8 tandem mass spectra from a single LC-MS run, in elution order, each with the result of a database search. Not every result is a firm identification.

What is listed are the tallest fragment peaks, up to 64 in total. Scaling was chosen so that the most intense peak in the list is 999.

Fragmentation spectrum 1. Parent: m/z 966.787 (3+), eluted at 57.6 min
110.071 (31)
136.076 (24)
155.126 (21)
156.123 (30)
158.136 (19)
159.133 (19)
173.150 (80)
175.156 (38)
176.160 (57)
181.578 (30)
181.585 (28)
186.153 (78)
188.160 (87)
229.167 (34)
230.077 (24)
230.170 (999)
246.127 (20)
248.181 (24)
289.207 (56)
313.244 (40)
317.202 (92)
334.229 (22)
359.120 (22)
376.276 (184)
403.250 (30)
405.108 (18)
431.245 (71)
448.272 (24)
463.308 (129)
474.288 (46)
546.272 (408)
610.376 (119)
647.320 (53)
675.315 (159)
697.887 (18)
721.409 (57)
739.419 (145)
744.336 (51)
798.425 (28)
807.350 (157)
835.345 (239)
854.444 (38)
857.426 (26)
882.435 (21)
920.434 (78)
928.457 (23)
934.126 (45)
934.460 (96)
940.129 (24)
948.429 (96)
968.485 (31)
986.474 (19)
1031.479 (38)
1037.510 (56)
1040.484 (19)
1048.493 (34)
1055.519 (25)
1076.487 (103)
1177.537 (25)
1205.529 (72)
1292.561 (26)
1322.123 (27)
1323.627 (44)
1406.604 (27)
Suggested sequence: (tmt)-SNDEC(cam)IQESNK(tmt)S(ph)NDEFSK(tmt) (prob. 99%)
Ions assigned: [(376.28, "y1"), (463.31, "y2"), (610.38, "y3"), (739.42, "y4"), (854.44, "y5"), (968.49, "y6"), (317.20, "b1"), (431.25, "b2"), (546.27, "b3"), (675.32, "b4"), (835.35, "b5"), (948.43, "b6"), (1076.49, "b7"), (1205.53, "b8"), (1292.56, "b9"), (1406.60, "b10"), (882.44, "b11^2"), (721.41, "y4-18"), (1037.51, "y7-98"), (697.89, "y8-98^2"), (798.43, "y10-98^2"), (1031.48, "b14-98^2"), (289.21, "a1"), (403.25, "a2"), (647.32, "a4"), (807.35, "a5"), (920.43, "a6"), (1048.49, "a7"), (1177.54, "a8"), (934.13, "parent-98^3"), (230.08, "internal ND"), (359.12, "internal NDE"), (405.11, "internal DEC(cam)"), (230.17, "cleaved tag"), (934.46, "parent-98^3+i")]

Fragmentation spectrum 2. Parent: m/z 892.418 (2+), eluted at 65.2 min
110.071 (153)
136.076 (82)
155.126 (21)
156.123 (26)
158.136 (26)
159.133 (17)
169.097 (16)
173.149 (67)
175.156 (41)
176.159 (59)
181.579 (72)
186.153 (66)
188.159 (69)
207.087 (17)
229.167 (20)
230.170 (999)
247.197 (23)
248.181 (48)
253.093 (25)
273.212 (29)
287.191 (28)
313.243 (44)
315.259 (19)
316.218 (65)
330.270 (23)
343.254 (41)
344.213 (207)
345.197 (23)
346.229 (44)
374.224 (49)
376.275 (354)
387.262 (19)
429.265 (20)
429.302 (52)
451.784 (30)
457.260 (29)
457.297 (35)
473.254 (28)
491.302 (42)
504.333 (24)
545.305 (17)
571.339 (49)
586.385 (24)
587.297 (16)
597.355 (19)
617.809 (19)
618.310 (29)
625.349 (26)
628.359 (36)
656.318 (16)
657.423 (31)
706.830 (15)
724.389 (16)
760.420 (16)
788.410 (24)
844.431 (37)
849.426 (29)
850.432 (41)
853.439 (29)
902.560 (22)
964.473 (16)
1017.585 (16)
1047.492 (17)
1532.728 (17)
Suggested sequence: (tmt)-NINYDNYS(ph)DK(tmt) (prob. 50%); alternatively (tmt)-NINYDNY(ph)SDK(tmt) (prob. 40%); alternatively (tmt)-NINY(ph)DNYSDK(tmt) (prob. 5%)
Positional isomers that this scan does not fully resolve.
Ions assigned, assuming the first: [(376.28, "y1"), (491.30, "y2"), (344.21, "b1"), (457.30, "b2"), (571.34, "b3"), (849.43, "b5"), (316.22, "a1"), (429.30, "a2"), (136.08, "immonium Y"), (230.17, "cleaved tag")]

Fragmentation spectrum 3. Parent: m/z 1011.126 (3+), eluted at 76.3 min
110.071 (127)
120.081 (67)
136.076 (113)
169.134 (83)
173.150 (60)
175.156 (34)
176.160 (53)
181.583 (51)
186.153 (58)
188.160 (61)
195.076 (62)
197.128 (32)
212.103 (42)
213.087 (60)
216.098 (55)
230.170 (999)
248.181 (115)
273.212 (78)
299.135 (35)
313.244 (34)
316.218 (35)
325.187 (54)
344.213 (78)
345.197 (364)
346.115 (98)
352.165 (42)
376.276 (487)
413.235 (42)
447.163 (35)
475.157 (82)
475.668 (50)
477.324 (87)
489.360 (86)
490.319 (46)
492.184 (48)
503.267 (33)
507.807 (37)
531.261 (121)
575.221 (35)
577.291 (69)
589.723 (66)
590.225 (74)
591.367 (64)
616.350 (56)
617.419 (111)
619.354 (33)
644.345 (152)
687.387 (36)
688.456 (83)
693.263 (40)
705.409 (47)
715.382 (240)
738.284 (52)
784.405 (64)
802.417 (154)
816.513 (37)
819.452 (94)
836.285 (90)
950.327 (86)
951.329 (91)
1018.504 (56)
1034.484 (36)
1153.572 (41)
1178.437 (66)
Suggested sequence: (tmt)-NGELASFSYEM(ox)ENTS(ph)NINNNTK(tmt) (prob. 30%); alternatively (tmt)-NGELASFSY(ph)EM(ox)ENTSNINNNTK(tmt) (prob. 25%); alternatively (tmt)-NGELASFSYEM(ox)ENT(ph)SNINNNTK(tmt) (prob. 20%); alternatively (tmt)-NGELASFS(ph)YEM(ox)ENTSNINNNTK(tmt) (prob. 10%)
Positional isomers that this scan does not fully resolve.
Ions assigned, assuming the first: [(376.28, "y1"), (477.32, "y2"), (591.37, "y3"), (705.41, "y4"), (819.45, "y5"), (344.21, "b1"), (784.41, "b6-17"), (1018.50, "b8-17"), (316.22, "a1"), (120.08, "immonium F"), (136.08, "immonium Y"), (230.17, "cleaved tag")]

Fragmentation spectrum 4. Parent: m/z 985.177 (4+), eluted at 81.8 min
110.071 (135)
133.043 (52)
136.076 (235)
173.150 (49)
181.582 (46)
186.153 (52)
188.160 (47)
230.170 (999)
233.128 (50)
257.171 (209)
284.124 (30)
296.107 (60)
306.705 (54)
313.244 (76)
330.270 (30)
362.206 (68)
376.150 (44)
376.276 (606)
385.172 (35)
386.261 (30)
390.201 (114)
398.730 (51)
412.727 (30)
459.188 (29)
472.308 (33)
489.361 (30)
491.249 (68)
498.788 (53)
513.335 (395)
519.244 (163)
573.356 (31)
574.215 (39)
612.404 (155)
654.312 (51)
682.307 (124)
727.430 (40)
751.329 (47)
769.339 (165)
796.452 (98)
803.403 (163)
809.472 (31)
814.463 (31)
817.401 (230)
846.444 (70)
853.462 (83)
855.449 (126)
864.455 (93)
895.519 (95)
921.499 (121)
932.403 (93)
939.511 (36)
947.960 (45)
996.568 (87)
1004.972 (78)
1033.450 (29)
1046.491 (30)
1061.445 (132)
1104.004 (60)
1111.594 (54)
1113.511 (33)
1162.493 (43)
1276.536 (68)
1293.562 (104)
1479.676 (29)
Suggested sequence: (tmt)-C(cam)EYSYETNK(tmt)PYDT(ph)DTC(cam)YDTVS(ph)DVHK(tmt) (prob. 85%); alternatively (tmt)-C(cam)EYSYETNK(tmt)PYDTDT(ph)C(cam)YDTVS(ph)DVHK(tmt) (prob. 5%)
Positional isomers that this scan does not fully resolve.
Ions assigned, assuming the first: [(376.28, "y1"), (513.34, "y2"), (257.17, "y2^2"), (612.40, "y3"), (306.71, "y3^2"), (727.43, "y4"), (390.20, "b1"), (519.24, "b2"), (682.31, "b3"), (769.34, "b4"), (932.40, "b5"), (1061.45, "b6"), (1162.49, "b7"), (1276.54, "b8"), (817.40, "b9^2"), (1004.97, "b12^2"), (796.45, "y5-98"), (398.73, "y5-98^2"), (895.52, "y6-98"), (996.57, "y7-98"), (498.79, "y7-98^2"), (1111.59, "y8-98"), (751.33, "b4-18"), (1046.49, "b13-98^2"), (1104.00, "b14-98^2"), (362.21, "a1"), (491.25, "a2"), (654.31, "a3"), (1033.45, "a6"), (376.15, "internal PYD"), (472.31, "internal NK(tmt)"), (573.36, "internal TNK(tmt)"), (110.07, "immonium H"), (133.04, "immonium C(cam)"), (136.08, "immonium Y"), (230.17, "cleaved tag")]

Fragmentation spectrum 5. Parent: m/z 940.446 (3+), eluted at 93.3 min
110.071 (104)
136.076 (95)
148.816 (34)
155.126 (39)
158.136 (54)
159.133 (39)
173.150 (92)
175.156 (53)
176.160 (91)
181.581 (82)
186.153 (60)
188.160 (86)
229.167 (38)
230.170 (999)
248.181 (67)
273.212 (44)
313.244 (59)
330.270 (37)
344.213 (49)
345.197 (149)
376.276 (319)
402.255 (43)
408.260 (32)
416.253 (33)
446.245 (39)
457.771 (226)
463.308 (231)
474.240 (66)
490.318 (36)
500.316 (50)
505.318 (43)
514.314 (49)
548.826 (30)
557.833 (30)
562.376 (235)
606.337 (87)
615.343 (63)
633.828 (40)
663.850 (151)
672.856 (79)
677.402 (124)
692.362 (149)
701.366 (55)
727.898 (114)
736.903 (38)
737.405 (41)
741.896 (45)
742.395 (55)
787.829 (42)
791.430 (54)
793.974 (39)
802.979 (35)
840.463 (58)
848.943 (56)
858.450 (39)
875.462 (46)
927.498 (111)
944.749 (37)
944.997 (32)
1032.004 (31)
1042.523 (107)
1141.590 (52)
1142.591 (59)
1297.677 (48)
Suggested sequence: (tmt)-DEK(tmt)T(ph)IS(ph)DDGVVDSYDVSK(tmt) (prob. 70%); alternatively (tmt)-DEK(tmt)T(ph)ISDDGVVDS(ph)YDVSK(tmt) (prob. 25%)
Positional isomers that this scan does not fully resolve.
Ions assigned, assuming the first: [(376.28, "y1"), (463.31, "y2"), (562.38, "y3"), (677.40, "y4"), (840.46, "y5"), (927.50, "y6"), (1042.52, "y7"), (1141.59, "y8"), (1297.68, "y10"), (345.20, "b1"), (474.24, "b2"), (416.25, "b3^2"), (457.77, "b4-98^2"), (514.31, "b5-98^2"), (446.25, "a2"), (136.08, "immonium Y"), (230.17, "cleaved tag"), (1142.59, "y8+i")]

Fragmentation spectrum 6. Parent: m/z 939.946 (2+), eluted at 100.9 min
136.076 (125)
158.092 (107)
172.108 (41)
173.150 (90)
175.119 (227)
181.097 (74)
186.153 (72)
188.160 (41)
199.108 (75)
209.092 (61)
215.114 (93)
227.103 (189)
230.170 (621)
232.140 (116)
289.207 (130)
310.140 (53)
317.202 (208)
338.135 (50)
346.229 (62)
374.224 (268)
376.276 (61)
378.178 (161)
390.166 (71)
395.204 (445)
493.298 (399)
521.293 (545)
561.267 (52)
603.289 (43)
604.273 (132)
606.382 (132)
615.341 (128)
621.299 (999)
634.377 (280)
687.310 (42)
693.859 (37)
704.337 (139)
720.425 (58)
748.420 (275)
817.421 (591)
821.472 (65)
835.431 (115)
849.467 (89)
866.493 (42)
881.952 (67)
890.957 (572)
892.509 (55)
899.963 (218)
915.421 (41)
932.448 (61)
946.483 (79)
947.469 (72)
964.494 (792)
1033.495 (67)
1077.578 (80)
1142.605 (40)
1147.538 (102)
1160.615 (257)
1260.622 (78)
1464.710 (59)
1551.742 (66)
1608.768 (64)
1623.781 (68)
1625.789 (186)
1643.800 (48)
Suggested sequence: (tmt)-SGFLNTDIT(ph)PEYGR (prob. 99%)
Ions assigned: [(175.12, "y1"), (232.14, "y2"), (395.20, "y3"), (621.30, "y5"), (317.20, "b1"), (374.22, "b2"), (521.29, "b3"), (634.38, "b4"), (748.42, "b5"), (849.47, "b6"), (964.49, "b7"), (1077.58, "b8"), (158.09, "y1-17"), (215.11, "y2-17"), (378.18, "y3-17"), (603.29, "y5-18"), (604.27, "y5-17"), (704.34, "y6-98"), (817.42, "y7-98"), (932.45, "y8-98"), (1033.50, "y9-98"), (1147.54, "y10-98"), (1260.62, "y11-98"), (1464.71, "y13-98"), (946.48, "b7-18"), (947.47, "b7-17"), (1160.62, "b9-98"), (289.21, "a1"), (346.23, "a2"), (493.30, "a3"), (606.38, "a4"), (720.43, "a5"), (821.47, "a6"), (890.96, "parent-98^2"), (199.11, "internal PE-28"), (209.09, "internal PE-18"), (227.10, "internal PE"), (390.17, "internal PEY"), (136.08, "immonium Y"), (230.17, "cleaved tag")]

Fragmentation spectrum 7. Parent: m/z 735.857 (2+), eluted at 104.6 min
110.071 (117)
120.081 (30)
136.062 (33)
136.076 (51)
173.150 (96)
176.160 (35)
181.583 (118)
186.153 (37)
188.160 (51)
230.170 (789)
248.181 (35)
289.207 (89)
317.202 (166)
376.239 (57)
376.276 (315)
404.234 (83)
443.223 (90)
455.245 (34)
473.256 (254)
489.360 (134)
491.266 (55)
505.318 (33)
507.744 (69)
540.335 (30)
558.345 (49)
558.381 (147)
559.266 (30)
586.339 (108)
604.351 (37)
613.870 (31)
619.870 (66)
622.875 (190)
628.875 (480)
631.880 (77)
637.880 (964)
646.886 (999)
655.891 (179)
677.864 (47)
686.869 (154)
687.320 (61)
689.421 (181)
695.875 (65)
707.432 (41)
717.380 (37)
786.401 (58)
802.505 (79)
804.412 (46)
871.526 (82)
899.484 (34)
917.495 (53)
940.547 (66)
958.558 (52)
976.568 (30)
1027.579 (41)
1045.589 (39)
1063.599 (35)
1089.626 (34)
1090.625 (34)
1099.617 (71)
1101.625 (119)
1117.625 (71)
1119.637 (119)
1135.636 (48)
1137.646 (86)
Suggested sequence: (tmt)-SSS(ph)IMS(ph)LK(tmt) (prob. 95%)
Ions assigned: [(376.28, "y1"), (489.36, "y2"), (317.20, "b1"), (404.23, "b2"), (558.38, "y3-98"), (689.42, "y4-98"), (802.51, "y5-98"), (473.26, "b3-98"), (586.34, "b4-98"), (717.38, "b5-98"), (289.21, "a1"), (376.24, "a2"), (686.87, "parent-98^2"), (230.17, "cleaved tag")]

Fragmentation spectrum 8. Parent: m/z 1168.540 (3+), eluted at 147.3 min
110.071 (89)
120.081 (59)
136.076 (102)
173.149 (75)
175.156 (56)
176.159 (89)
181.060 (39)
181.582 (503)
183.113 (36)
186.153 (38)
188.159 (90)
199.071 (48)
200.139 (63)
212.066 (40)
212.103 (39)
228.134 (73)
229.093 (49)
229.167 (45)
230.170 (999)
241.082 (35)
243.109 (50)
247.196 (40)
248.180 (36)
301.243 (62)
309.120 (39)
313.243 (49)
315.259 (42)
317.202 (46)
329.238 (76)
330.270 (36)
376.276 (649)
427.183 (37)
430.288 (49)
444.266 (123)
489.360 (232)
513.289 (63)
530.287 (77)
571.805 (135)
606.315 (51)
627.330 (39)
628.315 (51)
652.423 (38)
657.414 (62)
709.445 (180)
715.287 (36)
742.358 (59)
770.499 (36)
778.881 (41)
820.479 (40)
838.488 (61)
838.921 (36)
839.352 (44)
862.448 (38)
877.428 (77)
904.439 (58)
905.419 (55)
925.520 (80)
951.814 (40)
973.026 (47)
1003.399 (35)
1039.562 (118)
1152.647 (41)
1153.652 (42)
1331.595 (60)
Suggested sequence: (tmt)-VDS(ph)NNYIS(ph)EDEININNQLNSEGYLK(tmt) (prob. 85%); alternatively (tmt)-VDS(ph)NNY(ph)ISEDEININNQLNSEGYLK(tmt) (prob. 10%)
Positional isomers that this scan does not fully resolve.
Ions assigned, assuming the first: [(376.28, "y1"), (489.36, "y2"), (652.42, "y3"), (709.45, "y4"), (838.49, "y5"), (925.52, "y6"), (1039.56, "y7"), (1152.65, "y8"), (329.24, "b1"), (444.27, "b2"), (839.35, "b5"), (820.48, "y5-18"), (513.29, "b3-98"), (627.33, "b4-98"), (904.44, "b6-98"), (301.24, "a1"), (136.08, "immonium Y"), (230.17, "cleaved tag"), (1153.65, "y8+i")]

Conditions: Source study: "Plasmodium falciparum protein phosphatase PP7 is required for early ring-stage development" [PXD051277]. Taxon: Plasmodium falciparum 3D7. Sample conditions: strain: 3D7 DiCre PP7-HA:loxP; material: schizonts (saponin-lysed parasite pellet); medium: RPMI 1640 with Albumax II in human erythrocytes; extract: SMOAC phosphopeptide enrichment, basic reversed-phase fractionation; tmt channels: vehicle (DMSO) vs rapamycin-induced PP7 disruption, 5 each; fraction: fraction 4. Proteolysis was carried out with trypsin. The measurements used Orbitrap Eclipse as the mass spectrometer and HCD for fragmentation.